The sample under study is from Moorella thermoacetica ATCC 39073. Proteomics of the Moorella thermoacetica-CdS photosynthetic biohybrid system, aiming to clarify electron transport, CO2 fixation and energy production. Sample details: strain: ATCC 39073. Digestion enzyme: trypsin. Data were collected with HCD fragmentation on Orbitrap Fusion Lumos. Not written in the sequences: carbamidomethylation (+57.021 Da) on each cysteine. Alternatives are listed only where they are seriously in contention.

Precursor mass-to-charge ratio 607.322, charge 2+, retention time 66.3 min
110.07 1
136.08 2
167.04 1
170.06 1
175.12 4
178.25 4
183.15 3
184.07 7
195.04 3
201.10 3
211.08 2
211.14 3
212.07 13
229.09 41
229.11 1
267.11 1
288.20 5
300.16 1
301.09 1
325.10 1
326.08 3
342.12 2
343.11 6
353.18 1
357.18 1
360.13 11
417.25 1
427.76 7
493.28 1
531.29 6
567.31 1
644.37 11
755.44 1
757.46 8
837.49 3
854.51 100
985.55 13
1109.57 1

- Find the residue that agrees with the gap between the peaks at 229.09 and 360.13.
  A difference of 131.04 is observed; it matches methionine (M), residue mass 131.04.

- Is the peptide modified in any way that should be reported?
  The answer is no.

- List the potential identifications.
  #1 NNMPILNEIR [99%]

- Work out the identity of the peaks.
  175.12 = y1 | 288.20 = y2 | 417.25 = y3 | 531.29 = y4 | 644.37 = y5 | 757.46 = y6 | 854.51 = y7 | 427.76 = y7++ | 985.55 = y8 | 493.28 = y8++ | 229.09 = b2 | 360.13 = b3 | 837.49 = y7-NH3 | 211.08 = b2-H2O | 212.07 = b2-NH3 | 342.12 = b3-H2O | 343.11 = b3-NH3 | 201.10 = a2 | 183.15 = PI-CO internal | 211.14 = PI internal | 357.18 = LNE internal | 567.31 = PILNE internal